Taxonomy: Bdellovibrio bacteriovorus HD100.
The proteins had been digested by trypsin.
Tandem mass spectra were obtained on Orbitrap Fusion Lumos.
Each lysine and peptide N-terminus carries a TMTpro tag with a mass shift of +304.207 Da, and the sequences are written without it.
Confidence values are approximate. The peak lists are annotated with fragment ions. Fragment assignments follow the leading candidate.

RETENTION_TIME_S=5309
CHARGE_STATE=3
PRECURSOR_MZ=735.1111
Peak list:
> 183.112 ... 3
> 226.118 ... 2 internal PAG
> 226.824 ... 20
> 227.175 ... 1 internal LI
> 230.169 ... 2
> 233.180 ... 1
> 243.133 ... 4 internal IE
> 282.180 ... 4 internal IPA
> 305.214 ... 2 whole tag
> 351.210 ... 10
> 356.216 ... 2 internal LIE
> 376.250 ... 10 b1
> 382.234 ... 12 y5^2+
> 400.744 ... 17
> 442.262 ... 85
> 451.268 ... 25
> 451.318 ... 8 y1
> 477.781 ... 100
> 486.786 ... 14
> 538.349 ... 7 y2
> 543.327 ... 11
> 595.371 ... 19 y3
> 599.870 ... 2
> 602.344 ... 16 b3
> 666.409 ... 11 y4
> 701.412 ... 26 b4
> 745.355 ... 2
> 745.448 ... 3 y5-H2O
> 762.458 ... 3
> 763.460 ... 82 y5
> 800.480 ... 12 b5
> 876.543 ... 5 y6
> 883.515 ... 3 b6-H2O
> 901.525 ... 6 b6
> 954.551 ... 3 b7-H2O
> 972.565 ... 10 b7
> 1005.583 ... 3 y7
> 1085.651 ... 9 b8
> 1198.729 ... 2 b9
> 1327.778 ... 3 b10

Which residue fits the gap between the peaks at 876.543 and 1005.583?
Gap: 129.040 | Match: glutamate (E) | Residue mass: 129.043

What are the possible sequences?
APEVVTALIEIPAGSK
Confidence: almost certain, 99%
Close rivals: nothing close